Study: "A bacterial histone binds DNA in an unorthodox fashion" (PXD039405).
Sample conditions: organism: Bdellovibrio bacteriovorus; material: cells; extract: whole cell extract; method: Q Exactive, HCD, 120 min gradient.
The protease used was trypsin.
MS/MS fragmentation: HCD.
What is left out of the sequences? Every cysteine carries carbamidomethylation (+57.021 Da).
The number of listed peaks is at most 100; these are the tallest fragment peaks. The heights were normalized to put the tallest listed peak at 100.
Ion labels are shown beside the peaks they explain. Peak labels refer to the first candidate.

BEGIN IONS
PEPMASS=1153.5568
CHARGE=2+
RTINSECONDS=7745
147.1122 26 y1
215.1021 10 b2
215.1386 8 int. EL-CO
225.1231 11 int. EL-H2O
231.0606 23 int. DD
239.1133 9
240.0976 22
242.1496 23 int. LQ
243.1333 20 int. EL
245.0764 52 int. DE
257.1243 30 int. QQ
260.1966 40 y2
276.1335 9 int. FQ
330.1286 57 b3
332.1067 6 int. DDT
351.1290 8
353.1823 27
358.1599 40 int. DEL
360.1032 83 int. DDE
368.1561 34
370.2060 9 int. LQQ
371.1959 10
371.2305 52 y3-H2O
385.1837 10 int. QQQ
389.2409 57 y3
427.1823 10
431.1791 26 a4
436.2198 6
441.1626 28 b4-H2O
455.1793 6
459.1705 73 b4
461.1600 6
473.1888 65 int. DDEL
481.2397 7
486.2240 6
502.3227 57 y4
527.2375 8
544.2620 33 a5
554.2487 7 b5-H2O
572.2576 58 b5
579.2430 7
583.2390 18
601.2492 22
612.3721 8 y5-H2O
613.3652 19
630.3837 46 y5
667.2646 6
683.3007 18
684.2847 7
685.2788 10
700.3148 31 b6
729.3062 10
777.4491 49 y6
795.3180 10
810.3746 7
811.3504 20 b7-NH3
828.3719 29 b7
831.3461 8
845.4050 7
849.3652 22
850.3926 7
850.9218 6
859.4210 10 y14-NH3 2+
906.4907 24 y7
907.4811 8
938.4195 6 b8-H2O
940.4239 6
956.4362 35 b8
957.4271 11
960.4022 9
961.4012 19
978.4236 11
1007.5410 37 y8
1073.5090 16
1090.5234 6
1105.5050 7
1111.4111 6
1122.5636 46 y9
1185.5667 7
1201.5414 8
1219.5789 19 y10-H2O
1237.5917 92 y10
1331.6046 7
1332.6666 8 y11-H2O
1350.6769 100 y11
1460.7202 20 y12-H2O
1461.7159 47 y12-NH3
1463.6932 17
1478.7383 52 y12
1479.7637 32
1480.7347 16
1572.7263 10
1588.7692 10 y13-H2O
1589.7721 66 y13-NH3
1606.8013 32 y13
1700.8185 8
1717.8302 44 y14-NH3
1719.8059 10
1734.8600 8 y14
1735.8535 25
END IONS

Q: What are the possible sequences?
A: VDDELQQQLDDTEFQIELK (0.99)